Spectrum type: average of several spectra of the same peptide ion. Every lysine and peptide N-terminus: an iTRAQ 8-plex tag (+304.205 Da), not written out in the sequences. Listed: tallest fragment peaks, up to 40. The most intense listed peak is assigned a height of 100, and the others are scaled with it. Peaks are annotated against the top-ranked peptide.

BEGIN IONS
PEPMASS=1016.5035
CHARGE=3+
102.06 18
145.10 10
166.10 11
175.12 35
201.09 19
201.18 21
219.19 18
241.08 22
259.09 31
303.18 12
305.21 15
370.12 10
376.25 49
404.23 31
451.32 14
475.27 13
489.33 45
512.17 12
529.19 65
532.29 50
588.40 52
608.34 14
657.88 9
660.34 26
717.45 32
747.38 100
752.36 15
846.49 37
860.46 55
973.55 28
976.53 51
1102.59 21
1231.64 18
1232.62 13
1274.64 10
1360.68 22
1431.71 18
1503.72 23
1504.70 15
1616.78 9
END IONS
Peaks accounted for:
175.12  y1
303.18  y2
404.23  y3
475.27  y4
532.29  y5
660.34  y6
747.38  y7
860.46  y8
973.55  y9
1102.59  y10
1231.64  y11
1360.68  y12
1431.71  y13
376.25  b1
489.33  b2
588.40  b3
717.45  b4
846.49  b5
1274.64  b9
1503.72  b11
201.09  AE internal
241.08  EE-H2O internal
259.09  EE internal
529.19  PSDND internal
102.06  immonium E
305.21  whole tag
Peptide: ALVEEEPSDNDLAEEELLSQGATQR
Estimated confidence: very strong
Other possibilities: n/a
PTMs: only the fixed ones | Calculated monoisotopic mass: 3046.4885 Da | Order not fixed by the main ion series: E6-D9, N10-D11

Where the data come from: Taxonomy: Escherichia coli. The data were collected using HCD fragmentation.